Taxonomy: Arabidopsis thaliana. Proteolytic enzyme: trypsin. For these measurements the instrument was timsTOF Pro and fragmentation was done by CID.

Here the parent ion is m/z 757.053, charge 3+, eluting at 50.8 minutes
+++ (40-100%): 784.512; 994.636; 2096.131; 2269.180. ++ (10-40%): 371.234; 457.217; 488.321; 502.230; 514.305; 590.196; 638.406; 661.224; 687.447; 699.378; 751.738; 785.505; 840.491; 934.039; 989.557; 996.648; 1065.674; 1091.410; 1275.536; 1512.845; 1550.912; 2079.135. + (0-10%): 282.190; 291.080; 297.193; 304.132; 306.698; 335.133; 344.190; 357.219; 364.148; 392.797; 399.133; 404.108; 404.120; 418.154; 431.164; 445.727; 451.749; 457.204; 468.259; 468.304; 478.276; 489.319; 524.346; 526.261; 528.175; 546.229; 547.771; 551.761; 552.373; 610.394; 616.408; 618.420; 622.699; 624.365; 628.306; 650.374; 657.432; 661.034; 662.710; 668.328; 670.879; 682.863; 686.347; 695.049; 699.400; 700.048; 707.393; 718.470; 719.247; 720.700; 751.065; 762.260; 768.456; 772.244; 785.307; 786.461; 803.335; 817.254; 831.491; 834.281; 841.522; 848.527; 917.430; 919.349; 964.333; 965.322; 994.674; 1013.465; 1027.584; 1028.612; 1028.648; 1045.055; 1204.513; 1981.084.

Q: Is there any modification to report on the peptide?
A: Yes, list acetylation on the N-terminus.

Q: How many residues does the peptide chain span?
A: A total of 19 residues.

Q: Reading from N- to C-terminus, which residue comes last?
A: K, that is, lysine.

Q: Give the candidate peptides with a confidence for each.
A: [+42.0106]-MDDWEDEKIAPLPAKVELK
Confidence: almost certain

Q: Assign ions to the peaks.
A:
  297.193 PAK internal
  357.219 KVE internal
  371.234 y3-18
  404.120 b3
  488.321 y4
  524.346 y10-18^2+
  590.196 b4
  616.408 y5
  661.034 y17^3+
  687.447 y6
  699.378 y18^3+
  719.247 b5
  751.065 precursor-18^3+
  784.512 y7
  831.491 y15-18^2+
  834.281 b6
  840.491 y15^2+
  994.636 y9
  1065.674 y10
  1091.410 b8
  1204.513 b9
  1275.536 b10
  1550.912 y14
  1981.084 y17
  2096.131 y18